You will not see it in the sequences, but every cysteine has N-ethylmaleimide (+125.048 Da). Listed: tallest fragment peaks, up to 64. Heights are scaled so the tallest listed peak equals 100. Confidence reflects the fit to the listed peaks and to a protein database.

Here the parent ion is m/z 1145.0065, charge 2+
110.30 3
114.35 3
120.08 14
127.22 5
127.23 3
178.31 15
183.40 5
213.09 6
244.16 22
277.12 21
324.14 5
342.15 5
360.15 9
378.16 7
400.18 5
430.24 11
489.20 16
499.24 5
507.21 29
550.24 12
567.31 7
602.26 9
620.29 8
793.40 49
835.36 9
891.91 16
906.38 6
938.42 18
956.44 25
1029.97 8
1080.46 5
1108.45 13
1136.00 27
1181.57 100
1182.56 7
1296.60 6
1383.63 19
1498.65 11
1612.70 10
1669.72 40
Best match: ETFEIGNDSDPQYPEHWPK (confidence 99%)
Intensity explained: 86%; Observed mass: 2287.998 Da
Interpreted peaks:
244.16	y2 +PK
430.24	y3 +W
567.31	y4 +H
793.40	y6 +PE
956.44	y7 +Y
1181.57	y9 +PQ
1296.60	y10 +D
1383.63	y11 +S
1498.65	y12 +D
1612.70	y13 +N
1669.72	y14 +G
835.36	y14 2+
891.91	y15 2+ +I
1029.97	y17 2+ +FE
378.16	b3 +ETF
507.21	b4 +E
620.29	b5 +I
906.38	b8 +GND
1108.45	b10 +SD
213.09	b2-H2O
360.15	b3-H2O
489.20	b4-H2O
1136.00	precursor-H2O 2+
277.12	internal FE
324.14	internal HW
400.18	internal IGND
550.24	internal PEHW
120.08	immonium F

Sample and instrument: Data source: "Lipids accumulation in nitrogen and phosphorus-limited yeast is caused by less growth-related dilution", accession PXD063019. Species in the dataset: Yarrowia lipolytica and Rhodotorula toruloides. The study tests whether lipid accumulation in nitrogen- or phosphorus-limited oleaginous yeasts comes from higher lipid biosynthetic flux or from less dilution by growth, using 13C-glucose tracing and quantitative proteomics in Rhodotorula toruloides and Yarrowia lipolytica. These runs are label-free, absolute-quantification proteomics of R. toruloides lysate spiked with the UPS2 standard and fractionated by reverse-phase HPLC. The sample: strain: IFO0880; material: cells; method: label-free data-dependent acquisition, Orbitrap Fusion Lumos. Proteins were cut into peptides with trypsin. The technique used to fragment the peptides was HCD.